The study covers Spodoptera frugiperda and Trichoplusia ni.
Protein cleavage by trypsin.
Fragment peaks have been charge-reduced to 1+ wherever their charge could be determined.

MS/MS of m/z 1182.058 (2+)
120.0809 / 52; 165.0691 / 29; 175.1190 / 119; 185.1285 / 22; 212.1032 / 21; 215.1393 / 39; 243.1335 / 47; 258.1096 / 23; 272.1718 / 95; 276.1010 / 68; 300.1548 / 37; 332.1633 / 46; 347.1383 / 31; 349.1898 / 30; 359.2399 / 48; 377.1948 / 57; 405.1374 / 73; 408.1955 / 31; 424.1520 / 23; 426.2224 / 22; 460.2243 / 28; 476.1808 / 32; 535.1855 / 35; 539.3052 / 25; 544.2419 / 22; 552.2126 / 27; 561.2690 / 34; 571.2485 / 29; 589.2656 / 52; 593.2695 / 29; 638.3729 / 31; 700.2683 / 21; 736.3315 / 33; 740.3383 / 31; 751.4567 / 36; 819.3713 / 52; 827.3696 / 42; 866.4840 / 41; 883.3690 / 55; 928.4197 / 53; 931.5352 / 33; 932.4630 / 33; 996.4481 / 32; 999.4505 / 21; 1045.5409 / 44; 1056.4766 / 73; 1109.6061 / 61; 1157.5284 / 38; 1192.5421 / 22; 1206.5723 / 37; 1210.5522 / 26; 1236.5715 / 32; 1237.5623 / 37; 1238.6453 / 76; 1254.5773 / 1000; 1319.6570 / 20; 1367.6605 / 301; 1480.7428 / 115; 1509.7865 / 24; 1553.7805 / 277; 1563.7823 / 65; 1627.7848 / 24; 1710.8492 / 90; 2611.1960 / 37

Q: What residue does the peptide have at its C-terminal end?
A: Arginine, R.

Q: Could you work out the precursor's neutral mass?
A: In daltons, 2362.101, from (m/z − 1.00728) × 2.

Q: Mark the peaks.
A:
120.08,Imm-F
175.12,y1
185.13,b2
258.11,internal QE
276.10,internal M[+15.9949]Q
332.16,b3
347.14,internal AM[+15.9949]Q
377.19,y3
408.20,internal FM[+15.9949]I
424.15,internal EFM[+15.9949]
460.22,b4
476.18,internal AM[+15.9949]QE
552.21,internal M[+15.9949]QEF
561.27,a5
571.25,b5-H2O
589.27,b5
593.27,y5
736.33,b6
740.34,y6
819.37,b7-CH4SO
827.37,y7
883.37,b7
928.42,y8
996.45,b8
999.45,y9
1045.54,b9-CH4SO
1056.48,y10
1157.53,y11
1236.57,y12-H2O
1254.58,y12
1367.66,y13
1480.74,y14
1563.78,y15-CH4SO
1627.78,y15
1710.85,y16-CH4SO

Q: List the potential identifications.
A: LAM[+15.9949]QEFM[+15.9949]ILPTGATSFSEAMR
Probability correct: 0.99

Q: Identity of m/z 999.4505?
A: The ion y9 gives the peak at m/z 999.4505; it corresponds to the last 9 residues (ATSFSEAMR), charge 1+.

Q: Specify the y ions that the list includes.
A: y1, y3, y5, y6, y7, y8, y9, y10, y11, y12, y13, y14 and y15.